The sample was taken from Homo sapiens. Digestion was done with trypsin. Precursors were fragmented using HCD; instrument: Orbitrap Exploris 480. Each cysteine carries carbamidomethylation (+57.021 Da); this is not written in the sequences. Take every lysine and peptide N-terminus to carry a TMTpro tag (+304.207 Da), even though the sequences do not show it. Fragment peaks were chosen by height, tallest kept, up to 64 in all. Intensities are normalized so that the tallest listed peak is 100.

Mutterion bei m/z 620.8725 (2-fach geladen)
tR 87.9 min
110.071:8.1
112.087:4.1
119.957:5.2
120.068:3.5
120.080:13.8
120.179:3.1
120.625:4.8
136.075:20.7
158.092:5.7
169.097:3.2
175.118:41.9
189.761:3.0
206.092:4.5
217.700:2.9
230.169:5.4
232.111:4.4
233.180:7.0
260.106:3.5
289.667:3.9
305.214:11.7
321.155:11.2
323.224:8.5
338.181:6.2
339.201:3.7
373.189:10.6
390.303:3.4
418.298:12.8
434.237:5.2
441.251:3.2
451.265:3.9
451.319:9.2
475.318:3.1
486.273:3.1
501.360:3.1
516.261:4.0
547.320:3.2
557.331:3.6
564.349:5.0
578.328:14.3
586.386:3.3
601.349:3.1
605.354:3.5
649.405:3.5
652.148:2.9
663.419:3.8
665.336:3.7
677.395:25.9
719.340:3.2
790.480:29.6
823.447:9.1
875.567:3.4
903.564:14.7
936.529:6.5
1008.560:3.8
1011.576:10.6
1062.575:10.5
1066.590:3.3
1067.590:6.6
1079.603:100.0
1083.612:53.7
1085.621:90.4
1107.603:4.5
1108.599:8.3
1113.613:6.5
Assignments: 112.087 = imm(R-NH3), 136.075 = imm(Y), 158.092 = y1-NH3, 175.118 = y1, 305.214 = whole tag, 321.155 = y2-NH3, 338.181 = y2, 373.189 = int(CVL), 390.303 = a1, 418.298 = b1, 434.237 = y3-NH3, 451.265 = y3, 486.273 = int(CVLL), 547.320 = y4-NH3, 564.349 = y4, 578.328 = b2, 649.405 = a3, 663.419 = y5, 677.395 = b3, 790.480 = b4, 823.447 = y6, 875.567 = a5, 903.564 = b5
Proposed peptide: LCVLLYR
ID confidence: very high, 99%
Modifications: only the fixed ones
Formula: C51[13C]7H98N12[15N]2O13S
Monoisotopic mass: 1239.7334 Da
Precursor mass error: -2.4 ppm
Bonds covered: 6 of 6
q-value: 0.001
Protein: Complement C1q subcomponent subunit C (C1QC, P02747)
Residues: 178-184
Species: Homo sapiens
Order not shown by the fragments: none